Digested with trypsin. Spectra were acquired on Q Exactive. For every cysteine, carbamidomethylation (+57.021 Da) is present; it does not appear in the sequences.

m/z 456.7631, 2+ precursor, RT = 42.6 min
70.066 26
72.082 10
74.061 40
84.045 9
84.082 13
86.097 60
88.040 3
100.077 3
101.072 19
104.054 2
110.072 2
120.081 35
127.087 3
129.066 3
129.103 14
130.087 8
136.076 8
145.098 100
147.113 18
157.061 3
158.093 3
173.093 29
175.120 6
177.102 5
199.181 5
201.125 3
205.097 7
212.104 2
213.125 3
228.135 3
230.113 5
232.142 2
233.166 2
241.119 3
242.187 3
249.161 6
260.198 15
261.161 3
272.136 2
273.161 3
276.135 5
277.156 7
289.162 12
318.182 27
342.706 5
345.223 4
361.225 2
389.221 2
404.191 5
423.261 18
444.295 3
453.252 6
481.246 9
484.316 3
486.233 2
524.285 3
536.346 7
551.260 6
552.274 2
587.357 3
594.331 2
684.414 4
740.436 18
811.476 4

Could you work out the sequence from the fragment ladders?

Neutral precursor mass: 911.512 Da, from m/z 456.7631 at charge 2+.

y ions: C-terminus first, starting mass water plus a proton (19.018):
y1 147.113: +128.095 = K
y2 260.198: +113.085 = L/I
y3 423.261: +163.063 = Y
y4 536.346: +113.085 = L/I
y6 740.436: +204.090 = a mass that would fit F + G
y7 811.476: +71.040 = A
Remaining mass between the last y ion and MH+: 101.04 = T

The b-ion series, read from the N-terminus, with a start of 1.007 (one proton):
b2 173.093: +172.086 = a mass that would fit A + T
b3 230.113: +57.020 = G

Joining the ladders at b 230.113 and y 536.346: 147.07 = F

Match = TAGFIYLK, mass (calc.) = 911.512 Da. Caveat: nothing in these steps tells L from I.

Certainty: 0.99
Identified fragments:
| m/z | ion |
|---|---|
| 145.098 | a2 |
| 86.097 | imm(L/I) |
| 74.061 | a1 |
| 120.081 | imm(F) |
| 173.093 | b2 |
| 318.182 | int(GFI) |
| 101.072 | int(AG-CO) |
| 740.436 | y6 |
| 147.113 | y1 |
| 423.261 | y3 |
| 260.198 | y2 |
| 129.103 | y1-H2O |
| 84.082 | imm(K-NH3) |
| 481.246 | int(GFIY) |
| 136.076 | imm(Y) |
| 130.087 | y1-NH3 |
| 277.156 | int(IY) |
| 536.346 | y4 |
| 205.097 | int(GF) |
| 249.161 | int(IY-CO) |
| 177.102 | int(GF-CO) |
| 276.135 | int(AGF) |
| 230.113 | b3 |
| 811.476 | y7 |
| 129.066 | int(AG) |
| 261.161 | int(FI) |
| 242.187 | y2-H2O |
| 212.104 | b3-H2O |
| 389.221 | int(AGFI) |
| 233.166 | int(FI-CO) |